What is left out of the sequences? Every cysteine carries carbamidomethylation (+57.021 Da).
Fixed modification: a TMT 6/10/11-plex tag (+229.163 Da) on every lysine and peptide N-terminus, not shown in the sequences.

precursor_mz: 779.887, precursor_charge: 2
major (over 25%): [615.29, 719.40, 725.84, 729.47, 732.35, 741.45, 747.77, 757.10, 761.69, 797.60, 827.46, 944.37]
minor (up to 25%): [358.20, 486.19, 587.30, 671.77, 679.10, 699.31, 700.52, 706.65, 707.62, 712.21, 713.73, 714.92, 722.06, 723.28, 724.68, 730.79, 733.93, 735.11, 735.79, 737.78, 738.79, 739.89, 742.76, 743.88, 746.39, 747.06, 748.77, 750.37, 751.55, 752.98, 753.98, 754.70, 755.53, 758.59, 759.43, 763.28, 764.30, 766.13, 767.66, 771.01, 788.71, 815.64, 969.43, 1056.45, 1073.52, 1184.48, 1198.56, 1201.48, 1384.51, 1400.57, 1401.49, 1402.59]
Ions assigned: 358.20 b1, 486.19 b2 or y5-NH3, 587.30 a3, 615.29 b3, 712.21 b4, 732.35 y8, 771.01 prec-H2O^2, 827.46 b5, 944.37 y10, 969.43 b7, 1073.52 y11, 1184.48 y12-NH3, 1198.56 b10, 1201.48 y12, 1384.51 b12
Top hit: QQEPDAASAAGER, 99%
Formula: C60[13C]4H104N19[15N]O25; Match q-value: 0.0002; Observed mass: 1557.759 Da; Order taken from the database: S8-A10, G11-E12

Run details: Sampled organism(s): Sus scrofa domesticus. Conditions of this sample: material: lung tissue; tmt mix: control and hydrogen sulfide inhalation lung samples; fraction: fraction 4. The proteins were cleaved with trypsin. Peptides were fragmented with CID and the spectra were recorded on Orbitrap Fusion Lumos. Expect fragment mass errors of up to 0.5 m/z.